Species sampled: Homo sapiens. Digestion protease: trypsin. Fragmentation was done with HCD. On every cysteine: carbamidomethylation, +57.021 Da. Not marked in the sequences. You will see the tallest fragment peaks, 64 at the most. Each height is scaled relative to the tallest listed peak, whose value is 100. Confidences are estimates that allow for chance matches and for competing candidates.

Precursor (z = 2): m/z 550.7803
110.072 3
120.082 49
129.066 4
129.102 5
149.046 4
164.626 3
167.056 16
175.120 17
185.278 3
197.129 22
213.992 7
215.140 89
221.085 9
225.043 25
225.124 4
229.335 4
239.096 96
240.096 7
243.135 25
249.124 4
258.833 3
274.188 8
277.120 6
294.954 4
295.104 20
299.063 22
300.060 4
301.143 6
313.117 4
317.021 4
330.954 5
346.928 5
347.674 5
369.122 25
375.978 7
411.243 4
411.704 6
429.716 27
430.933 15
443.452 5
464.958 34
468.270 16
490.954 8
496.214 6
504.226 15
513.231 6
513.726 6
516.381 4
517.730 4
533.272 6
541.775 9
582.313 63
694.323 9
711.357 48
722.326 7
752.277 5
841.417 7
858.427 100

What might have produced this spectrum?
EIFQ[+0.9840]NGHVR (fairly confident, 95%)

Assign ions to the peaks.
858.427: y7
215.140: a2
582.313: y5
120.082: imm(F)
711.357: y6
429.716: y7(2+)
243.135: b2
175.120: y1
468.270: y4
694.323: y6-NH3
541.775: p-H2O(2+)
274.188: y2
277.120: internal-FQ[+0.9840]
249.124: internal-FQ[+0.9840]-CO
411.243: y3
225.124: b2-H2O
110.072: imm(H)

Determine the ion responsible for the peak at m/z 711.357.
m/z 711.357: y6, the last 6 residues (QNGHVR), charge 1+.